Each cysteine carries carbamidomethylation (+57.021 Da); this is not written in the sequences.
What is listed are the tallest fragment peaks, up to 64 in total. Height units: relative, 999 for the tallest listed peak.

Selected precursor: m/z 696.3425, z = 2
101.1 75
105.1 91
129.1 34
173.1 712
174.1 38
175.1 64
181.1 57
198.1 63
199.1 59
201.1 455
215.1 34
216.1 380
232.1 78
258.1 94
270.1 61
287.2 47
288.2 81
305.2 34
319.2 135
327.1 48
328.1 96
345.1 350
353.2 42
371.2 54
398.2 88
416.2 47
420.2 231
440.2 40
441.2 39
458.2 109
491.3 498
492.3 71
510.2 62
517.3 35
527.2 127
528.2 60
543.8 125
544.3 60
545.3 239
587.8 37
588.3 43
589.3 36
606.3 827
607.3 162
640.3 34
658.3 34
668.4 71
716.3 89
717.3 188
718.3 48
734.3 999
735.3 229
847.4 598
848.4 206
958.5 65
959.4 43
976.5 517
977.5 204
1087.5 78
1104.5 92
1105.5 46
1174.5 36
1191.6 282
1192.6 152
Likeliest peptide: VSNDESQSSGIIR (98%)
Mods: none
Elemental formula: C55H94N18O24
Theoretical neutral mass: 1390.6688 Da
Mass error: +1.2 ppm
Share of listed intensity explained: 27%
Backbone bonds with an ion: 5 of 12
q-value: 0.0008
From protein: Uncharacterized protein (GPY51_18705, A0A6L9JVC1)
Residues: 817-829
Species: Photorhabdus laumondii
Residues the ladder does not order: V1-D4, S6-S9, G10-I11
Peak annotations:
847.4	y8
976.5	y9
545.3	y5 or b5
848.4	y8 isotope
977.5	y9 isotope
527.2	b5-H2O or y5-H2O
458.2	y4
1104.5	b11
398.2	b4-H2O
288.2	y2
1087.5	b11-NH3
958.5	y9-H2O
175.1	y1
270.1	y2-H2O
416.2	b4
1105.5	b11 isotope
440.2	y4-H2O
517.3	a5

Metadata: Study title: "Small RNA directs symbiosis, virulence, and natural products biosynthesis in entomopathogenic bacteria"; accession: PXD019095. Taxon: Photorhabdus laumondii. Proteins were cut into peptides with trypsin. The instrument in this experiment was Q Exactive. Fragment m/z values are accurate only to about 0.5.